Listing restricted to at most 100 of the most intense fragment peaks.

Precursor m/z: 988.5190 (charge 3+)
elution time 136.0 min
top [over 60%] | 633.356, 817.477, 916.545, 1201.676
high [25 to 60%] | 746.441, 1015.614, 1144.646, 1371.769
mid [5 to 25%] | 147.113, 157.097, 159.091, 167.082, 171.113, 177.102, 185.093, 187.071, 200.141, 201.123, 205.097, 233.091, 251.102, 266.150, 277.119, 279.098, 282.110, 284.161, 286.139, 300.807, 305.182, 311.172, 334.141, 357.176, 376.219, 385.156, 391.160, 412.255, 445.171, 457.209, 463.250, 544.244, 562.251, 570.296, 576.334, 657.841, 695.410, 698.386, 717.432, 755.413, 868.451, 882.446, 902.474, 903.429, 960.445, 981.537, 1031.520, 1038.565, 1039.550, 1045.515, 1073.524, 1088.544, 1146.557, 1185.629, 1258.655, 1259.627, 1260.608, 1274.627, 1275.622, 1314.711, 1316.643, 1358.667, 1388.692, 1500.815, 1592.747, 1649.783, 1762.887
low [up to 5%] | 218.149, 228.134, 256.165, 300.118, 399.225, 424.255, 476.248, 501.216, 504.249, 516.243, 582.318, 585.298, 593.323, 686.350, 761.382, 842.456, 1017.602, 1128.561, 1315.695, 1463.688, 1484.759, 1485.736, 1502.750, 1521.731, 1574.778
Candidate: YDPSVKPPFDIGFEGIGEVVALGLSASAK (prob. 99%)
Elemental formula: C137H211N31O42 | Bond coverage: 21 of 28 | From protein: 15-oxoprostaglandin 13-reductase (Ptgr3, D4A264) | Position in protein: 86-114 | Measured neutral mass: 2962.535 Da | Stretches of unproven order: Y1-D2, P3-V5, K6-F9, D10-I11
Peak assignments: 147.113 y1 | 157.097 internal PS-28 | 167.082 internal PS-18 | 171.113 internal IG | 177.102 internal GF-28 | 185.093 internal PS | 187.071 internal EG | 200.141 y2-18 | 201.123 y2-17 | 205.097 internal GF | 218.149 y2 | 228.134 internal GIG | 251.102 a2 | 266.150 internal PSV-18 | 277.119 internal FE | 279.098 b2 | 282.110 internal DPS-18 | 284.161 internal PSV | 286.139 internal DIG | 300.118 internal DPS | 305.182 y3 | 334.141 internal GFE | 357.176 internal EGIG | 376.219 y4 | 391.160 internal GFEG | 399.225 internal IGEV | 412.255 internal PSVK | 445.171 b4-18 | 457.209 internal PPFD | 463.250 y5 | 544.244 b5-18 | 562.251 b5 | 576.334 y6 | 633.356 y7 | 746.441 y8 | 817.477 y9 | 916.545 y10 | 1015.614 y11 | 1031.520 b9 | 1144.646 y12 | 1201.676 y13 | 1259.627 b11 | 1316.643 b12 | 1500.815 y16 | 1592.747 b14 | 1649.783 b15

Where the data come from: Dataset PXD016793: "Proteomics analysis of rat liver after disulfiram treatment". The sample was prepared from Rattus norvegicus. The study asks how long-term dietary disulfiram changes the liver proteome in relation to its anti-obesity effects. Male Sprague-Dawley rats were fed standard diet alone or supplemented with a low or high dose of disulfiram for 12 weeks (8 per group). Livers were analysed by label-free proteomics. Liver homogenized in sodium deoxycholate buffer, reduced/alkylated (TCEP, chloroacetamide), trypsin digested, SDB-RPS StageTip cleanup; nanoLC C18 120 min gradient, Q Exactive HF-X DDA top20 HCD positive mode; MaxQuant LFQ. Sample details: strain: Sprague-Dawley; material: liver; treatment: disulfiram; dose: 100 mg/kg body weight; medium: standard diet; time: 12 weeks. The enzyme used for digestion was trypsin. Fragmented using HCD.